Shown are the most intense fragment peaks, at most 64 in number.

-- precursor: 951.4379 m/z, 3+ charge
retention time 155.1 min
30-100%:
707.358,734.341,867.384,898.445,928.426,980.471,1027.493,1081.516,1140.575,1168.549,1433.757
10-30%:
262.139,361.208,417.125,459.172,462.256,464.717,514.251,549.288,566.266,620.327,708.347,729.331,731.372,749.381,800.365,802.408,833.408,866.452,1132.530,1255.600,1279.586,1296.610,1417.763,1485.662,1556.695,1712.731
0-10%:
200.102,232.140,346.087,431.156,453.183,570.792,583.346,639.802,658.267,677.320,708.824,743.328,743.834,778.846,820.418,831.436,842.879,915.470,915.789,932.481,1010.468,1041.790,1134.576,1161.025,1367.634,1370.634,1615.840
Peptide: SNNHIYAQVIDDDAQSTLC(+57.02)SASTVDK
Probability correct: 99%
Alternative assignments: nothing close
Theoretical neutral mass: 2851.2930 Da
Precursor error: -0.4 ppm
Share of listed intensity explained: 66%
Cleavages seen: 21 of 25
Order not fixed by the main ion series: S1-H4, D25-K26
Fragment assignments: 200.102 (internal-AQ), 262.139 (y2), 346.087 (internal-DDD), 361.208 (y3), 417.125 (internal-DDDA), 453.183 (b4), 459.172 (internal-IDDD), 462.256 (y4), 464.717 (b8^2), 514.251 (b9^2), 549.288 (y5), 566.266 (b5), 570.792 (b10^2), 620.327 (y6), 639.802 (y12-H2O^2), 707.358 (y7), 729.331 (b6), 743.328 (b13^2), 743.834 (b13^2 M+1), 778.846 (b14^2), 800.365 (b7), 842.879 (b15^2), 867.384 (y8), 928.426 (b8), 980.471 (y9), 1010.468 (b9-NH3), 1027.493 (b9), 1081.516 (y10), 1140.575 (b10), 1168.549 (y11), 1255.600 (b11), 1279.586 (y12-NH3), 1296.610 (y12), 1367.634 (y13), 1370.634 (b12), 1485.662 (b13), 1556.695 (b14), 1712.731 (y16)

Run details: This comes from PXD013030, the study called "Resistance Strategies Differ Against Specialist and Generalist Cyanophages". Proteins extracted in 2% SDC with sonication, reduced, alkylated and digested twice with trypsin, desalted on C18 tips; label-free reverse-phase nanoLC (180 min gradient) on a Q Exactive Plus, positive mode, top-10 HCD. The sample: organism: Synechococcus; treatment: cyanophage infection. The protease here was trypsin. Fragmentation by HCD.